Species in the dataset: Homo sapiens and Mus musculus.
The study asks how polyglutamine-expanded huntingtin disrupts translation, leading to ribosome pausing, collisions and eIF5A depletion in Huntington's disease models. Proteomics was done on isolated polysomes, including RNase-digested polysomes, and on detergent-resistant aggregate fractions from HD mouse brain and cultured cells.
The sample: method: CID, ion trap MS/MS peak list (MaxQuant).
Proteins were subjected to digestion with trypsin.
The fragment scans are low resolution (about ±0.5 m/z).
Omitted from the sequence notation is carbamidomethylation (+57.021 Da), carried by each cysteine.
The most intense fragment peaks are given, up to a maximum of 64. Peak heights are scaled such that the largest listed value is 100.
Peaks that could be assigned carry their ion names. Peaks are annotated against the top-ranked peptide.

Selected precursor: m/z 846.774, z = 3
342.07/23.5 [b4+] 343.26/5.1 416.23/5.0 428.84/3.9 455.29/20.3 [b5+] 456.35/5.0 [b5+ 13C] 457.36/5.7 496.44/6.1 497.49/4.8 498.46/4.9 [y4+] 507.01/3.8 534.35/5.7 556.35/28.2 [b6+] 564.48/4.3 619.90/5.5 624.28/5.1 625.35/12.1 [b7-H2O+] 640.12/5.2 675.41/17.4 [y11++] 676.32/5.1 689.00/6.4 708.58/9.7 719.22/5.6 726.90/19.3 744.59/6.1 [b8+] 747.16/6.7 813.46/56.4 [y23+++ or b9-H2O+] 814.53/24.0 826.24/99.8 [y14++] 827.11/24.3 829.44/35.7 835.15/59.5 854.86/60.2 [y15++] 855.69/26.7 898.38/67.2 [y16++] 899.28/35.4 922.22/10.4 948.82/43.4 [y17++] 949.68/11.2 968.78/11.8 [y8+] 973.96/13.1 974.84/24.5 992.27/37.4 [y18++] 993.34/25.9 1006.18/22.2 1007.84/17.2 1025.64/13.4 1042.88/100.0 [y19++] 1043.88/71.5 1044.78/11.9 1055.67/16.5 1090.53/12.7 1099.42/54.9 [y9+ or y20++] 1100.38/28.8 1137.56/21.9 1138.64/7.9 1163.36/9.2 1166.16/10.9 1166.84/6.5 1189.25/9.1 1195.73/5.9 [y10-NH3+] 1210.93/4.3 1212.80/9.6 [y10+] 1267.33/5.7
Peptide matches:
1. (+43.01)-GGALLTSTSGPGFHLMLPFITSYK | 90%
Calculated monoisotopic mass: 2537.2988 Da
Share of listed intensity explained: 50%
Bonds covered: 11 of 23
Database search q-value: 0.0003
Precursor neutral mass: 2537.300 Da
Residues whose order the peaks leave open: G1-L4, P11-F13, L15-M16, L17-I20, T21-K24